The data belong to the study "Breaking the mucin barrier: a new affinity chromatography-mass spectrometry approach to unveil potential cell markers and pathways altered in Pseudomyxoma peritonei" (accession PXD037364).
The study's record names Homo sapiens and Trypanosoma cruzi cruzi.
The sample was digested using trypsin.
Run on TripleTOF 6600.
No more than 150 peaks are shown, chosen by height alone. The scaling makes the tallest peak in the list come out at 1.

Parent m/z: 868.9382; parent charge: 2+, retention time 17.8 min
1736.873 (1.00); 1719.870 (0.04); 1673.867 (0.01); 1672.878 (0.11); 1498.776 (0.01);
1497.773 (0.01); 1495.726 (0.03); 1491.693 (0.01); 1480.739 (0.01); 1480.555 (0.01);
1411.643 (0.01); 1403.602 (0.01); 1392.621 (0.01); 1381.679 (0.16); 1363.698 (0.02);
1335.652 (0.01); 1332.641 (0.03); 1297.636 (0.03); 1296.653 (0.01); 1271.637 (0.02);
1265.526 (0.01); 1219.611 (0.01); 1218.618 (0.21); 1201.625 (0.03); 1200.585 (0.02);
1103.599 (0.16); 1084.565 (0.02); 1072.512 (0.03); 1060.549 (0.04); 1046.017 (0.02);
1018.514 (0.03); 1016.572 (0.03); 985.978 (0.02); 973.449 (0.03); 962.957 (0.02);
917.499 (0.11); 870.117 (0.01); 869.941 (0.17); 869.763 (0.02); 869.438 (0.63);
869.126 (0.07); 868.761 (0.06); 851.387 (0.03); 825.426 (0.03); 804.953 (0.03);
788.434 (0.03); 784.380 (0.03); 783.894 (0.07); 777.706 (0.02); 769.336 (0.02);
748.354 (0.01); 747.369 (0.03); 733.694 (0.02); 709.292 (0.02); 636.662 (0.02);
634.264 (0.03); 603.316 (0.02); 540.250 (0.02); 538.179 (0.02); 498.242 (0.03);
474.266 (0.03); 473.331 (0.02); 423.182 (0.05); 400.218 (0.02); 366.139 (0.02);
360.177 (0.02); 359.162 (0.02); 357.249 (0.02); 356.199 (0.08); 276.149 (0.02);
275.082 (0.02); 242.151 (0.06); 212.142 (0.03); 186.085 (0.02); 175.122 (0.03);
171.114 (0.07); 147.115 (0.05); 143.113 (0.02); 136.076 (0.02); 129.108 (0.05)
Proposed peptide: AVANYDSVEEGEKVVK
P(correct): 99%
PTMs: none | Chemical formula: C75H121N19O28 | Precursor error: -0.6 ppm | Backbone bonds with an ion: 10 of 15 | Species: Homo sapiens | Order not shown by the fragments: A1-V2, E9-K13
Interpreted peaks:
- 147.115: y1
- 917.499: y8
- 1016.572: y9
- 1103.599: y10
- 1218.618: y11
- 1381.679: y12
- 1495.726: y13
- 748.354: y13++
- 783.894: y14++
- 171.114: b2
- 242.151: b3
- 356.199: b4
- 1392.621: b13
- 1491.693: b14
- 1363.698: y12-H2O
- 1736.873: p
- 136.076: imm Y